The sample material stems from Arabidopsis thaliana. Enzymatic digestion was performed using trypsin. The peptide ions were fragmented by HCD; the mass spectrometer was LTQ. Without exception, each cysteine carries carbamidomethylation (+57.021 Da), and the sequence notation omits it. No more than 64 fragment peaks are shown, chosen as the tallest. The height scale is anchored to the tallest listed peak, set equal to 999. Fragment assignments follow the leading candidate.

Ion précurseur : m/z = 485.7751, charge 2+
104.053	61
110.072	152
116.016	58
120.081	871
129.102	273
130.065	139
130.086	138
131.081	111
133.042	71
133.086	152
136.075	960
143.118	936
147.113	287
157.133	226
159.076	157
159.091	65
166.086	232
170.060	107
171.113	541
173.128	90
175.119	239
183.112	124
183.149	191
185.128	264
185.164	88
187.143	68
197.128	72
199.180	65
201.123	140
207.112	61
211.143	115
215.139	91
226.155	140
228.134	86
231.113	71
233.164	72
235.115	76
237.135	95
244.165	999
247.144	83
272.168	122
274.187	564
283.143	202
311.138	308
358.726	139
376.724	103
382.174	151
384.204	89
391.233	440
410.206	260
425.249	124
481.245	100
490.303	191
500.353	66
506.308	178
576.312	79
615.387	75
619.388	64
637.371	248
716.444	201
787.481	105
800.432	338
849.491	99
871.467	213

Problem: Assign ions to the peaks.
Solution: {"147.113": "y1", "244.165": "y2", "391.233": "y3", "490.303": "y4", "637.371": "y5", "800.432": "y6", "871.467": "y7", "171.113": "b2", "481.245": "b4", "129.102": "y1-H2O", "130.086": "y1-NH3", "226.155": "y2-H2O", "143.118": "a2", "247.144": "internal FV", "283.143": "internal YF-CO", "311.138": "internal YF", "382.174": "internal AYF", "410.206": "internal YFV", "120.081": "imm F", "136.075": "imm Y"}

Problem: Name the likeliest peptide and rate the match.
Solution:
1) VAYFVFPK [0.99]